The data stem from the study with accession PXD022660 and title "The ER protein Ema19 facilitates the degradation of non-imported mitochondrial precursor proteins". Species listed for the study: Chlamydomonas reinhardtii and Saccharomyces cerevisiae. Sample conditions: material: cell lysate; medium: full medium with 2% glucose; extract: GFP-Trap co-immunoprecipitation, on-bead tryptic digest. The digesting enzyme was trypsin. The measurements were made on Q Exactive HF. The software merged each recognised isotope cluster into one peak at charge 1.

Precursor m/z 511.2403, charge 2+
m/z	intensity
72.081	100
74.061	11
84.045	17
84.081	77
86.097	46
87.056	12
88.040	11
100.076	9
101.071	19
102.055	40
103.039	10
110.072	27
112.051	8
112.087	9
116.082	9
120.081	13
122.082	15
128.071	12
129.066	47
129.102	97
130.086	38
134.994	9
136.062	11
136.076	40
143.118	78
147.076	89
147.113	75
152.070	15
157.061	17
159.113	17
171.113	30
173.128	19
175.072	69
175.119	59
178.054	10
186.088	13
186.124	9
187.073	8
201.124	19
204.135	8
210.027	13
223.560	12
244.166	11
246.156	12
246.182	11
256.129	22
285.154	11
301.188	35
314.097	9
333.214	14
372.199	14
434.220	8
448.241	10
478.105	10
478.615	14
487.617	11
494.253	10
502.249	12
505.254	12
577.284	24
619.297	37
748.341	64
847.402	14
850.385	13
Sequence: SSVENAQMR (99%)
PTMs: none
Chemical formula: C39H68N14O16S
Calculated monoisotopic mass: 1020.4658 Da
Matched intensity: 36%
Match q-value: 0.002
Source protein: Small ribosomal subunit protein bS21m (MRP21, P38175)
Measured neutral mass: 1020.466 Da
Assignments: 72.081: immonium V; 147.076: a2; 175.072: b2; 748.341: y6; 175.119: y1; 102.055: immonium E; 619.297: y5; 256.129: b3-H2O; 101.071: immonium Q; 157.061: b2-H2O; 84.045: immonium E-H2O; 847.402: y7; 87.056: immonium N; 505.254: y4; 112.087: immonium R-NH3; 434.220: y3